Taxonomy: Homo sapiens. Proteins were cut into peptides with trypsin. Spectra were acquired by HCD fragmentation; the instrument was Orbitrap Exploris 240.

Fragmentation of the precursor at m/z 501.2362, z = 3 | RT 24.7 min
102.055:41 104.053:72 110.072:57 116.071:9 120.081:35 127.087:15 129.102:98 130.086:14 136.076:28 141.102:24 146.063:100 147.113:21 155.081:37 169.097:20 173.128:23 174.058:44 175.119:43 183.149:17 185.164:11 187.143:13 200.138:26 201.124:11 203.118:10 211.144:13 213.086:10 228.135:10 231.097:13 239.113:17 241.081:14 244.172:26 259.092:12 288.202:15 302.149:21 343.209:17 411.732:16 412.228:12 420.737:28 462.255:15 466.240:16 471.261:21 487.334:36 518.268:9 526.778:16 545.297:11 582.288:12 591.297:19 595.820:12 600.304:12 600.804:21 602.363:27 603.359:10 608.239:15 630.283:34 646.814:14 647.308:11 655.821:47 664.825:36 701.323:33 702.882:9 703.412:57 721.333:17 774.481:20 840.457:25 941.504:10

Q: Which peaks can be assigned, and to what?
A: {"imm. E": 102.055, "imm. M": 104.053, "imm. H": 110.072, "a1": 146.063, "b1": 174.058, "y1": 175.119, "y3-NH3^2": 200.138, "internal ET-H2O": 213.086, "internal ET": 231.097, "internal TH": 239.113, "internal EE-H2O": 241.081, "y4^2": 244.172, "internal EE": 259.092, "y2": 288.202, "y7-H2O^2": 411.732, "y7-NH3^2": 412.228, "y7^2": 420.737, "y8-H2O^2": 462.255, "y8^2": 471.261, "y4": 487.334, "y9-H2O^2": 526.778, "y10-H2O^2": 591.297, "y10^2": 600.304, "y5": 602.363, "y11-H2O^2": 655.821, "y11^2": 664.825, "y6": 703.412, "y8": 941.504}

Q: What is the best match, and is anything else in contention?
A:
1) (+42.01)-MEEETHTDAKIR 99%

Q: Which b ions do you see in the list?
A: b1.

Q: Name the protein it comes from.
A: Exosome complex component RRP46 (EXOSC5, Q9NQT4), residues 1 to 12.

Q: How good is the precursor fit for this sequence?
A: Expected m/z 501.2366; deviation -0.7 ppm.

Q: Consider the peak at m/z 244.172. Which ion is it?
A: The peak at m/z 244.172 is the ion y4^2, which here means the last 4 residues (AKIR), charge 2+.